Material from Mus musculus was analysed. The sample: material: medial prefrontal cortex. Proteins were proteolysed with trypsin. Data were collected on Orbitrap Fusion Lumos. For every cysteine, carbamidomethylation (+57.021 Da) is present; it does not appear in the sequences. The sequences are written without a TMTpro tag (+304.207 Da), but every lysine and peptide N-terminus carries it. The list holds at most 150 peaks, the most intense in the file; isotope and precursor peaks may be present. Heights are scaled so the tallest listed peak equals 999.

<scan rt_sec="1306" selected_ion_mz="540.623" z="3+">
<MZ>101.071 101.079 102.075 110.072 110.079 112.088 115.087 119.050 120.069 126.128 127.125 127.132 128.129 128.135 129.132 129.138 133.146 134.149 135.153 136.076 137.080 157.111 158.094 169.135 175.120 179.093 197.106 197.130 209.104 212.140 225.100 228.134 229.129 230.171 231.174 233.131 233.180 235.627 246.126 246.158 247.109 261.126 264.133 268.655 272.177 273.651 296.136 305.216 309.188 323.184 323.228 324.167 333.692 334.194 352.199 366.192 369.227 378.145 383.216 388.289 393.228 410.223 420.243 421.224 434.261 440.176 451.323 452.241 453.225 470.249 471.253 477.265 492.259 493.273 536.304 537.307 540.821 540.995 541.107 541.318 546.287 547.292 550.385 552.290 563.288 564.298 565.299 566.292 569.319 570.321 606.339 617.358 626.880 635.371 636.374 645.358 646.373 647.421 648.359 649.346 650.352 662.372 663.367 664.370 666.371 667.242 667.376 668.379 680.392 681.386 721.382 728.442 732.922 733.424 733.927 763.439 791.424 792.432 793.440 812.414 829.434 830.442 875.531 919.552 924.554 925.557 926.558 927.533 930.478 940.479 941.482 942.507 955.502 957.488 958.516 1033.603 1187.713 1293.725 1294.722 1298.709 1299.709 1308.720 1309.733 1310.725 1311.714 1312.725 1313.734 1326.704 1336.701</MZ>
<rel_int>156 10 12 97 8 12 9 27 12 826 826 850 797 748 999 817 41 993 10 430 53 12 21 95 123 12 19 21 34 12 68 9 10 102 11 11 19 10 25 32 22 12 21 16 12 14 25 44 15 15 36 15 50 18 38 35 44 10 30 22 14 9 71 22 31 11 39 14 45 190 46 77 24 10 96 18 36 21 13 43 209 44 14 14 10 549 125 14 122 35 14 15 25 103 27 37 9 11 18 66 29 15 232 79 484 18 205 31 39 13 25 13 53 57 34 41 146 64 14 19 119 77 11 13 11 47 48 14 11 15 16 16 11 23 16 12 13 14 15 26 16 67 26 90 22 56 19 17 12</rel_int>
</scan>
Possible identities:
- DGSVQYPVSHAR | 0.99
Modifications: only the fixed ones | Molecular formula: C64[13C]7H111N19[15N]2O22 | Monoisotopic mass: 1618.8388 Da | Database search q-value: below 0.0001 | Stretches of unproven order: none
Identified fragments: imm. Q (101.071), imm. Q iso1 (102.075), imm. H (110.072), imm. R-NH3 (112.088), reporter (126.128), reporter (127.125), reporter (127.132), reporter (128.129), reporter (128.135), reporter (129.132), reporter (129.138), reporter (133.146), reporter (134.149), reporter (135.153), imm. Y (136.076), imm. Y iso1 (137.080), y1-H2O (157.111), y1-NH3 (158.094), PV-CO internal (169.135), y1 (175.120), PV internal (197.130), HA internal (209.104), SH internal (225.100), VQ internal (228.134), y2-NH3 (229.129), YP-CO internal (233.131), y4(2+) (235.627), y2 (246.158), YP internal (261.126), SHA internal (296.136), whole tag (305.216), VSH internal (324.167), y6(2+) (333.692), y6(2+) iso1 (334.194), y3-NH3 (366.192), y3 (383.216), b1 (420.243), PVSH internal (421.224), y4-H2O (452.241), y4-NH3 (453.225), y4 (470.249), y4 iso1 (471.253), b2 (477.265), PVSHA internal (492.259), a3 (536.304), a3 iso1 (537.307), b3-H2O (546.287), b3-H2O iso1 (547.292), y5-NH3 (552.290), b3 (564.298), b3 iso1 (565.299), y5 (569.319), y5 iso1 (570.321), a4 (635.371), a4 iso1 (636.374), b4-H2O (645.358), y6-H2O (648.359), y6-NH3 (649.346), y6-NH3 iso1 (650.352), b4 (663.367), b4 iso1 (664.370), y6 (666.371), y6 iso1 (667.376), y6 iso2 (668.379), b5 (791.424), b5 iso1 (792.432), b5 iso2 (793.440), y7-NH3 (812.414), y7 (829.434), y7 iso1 (830.442), y8 (957.488)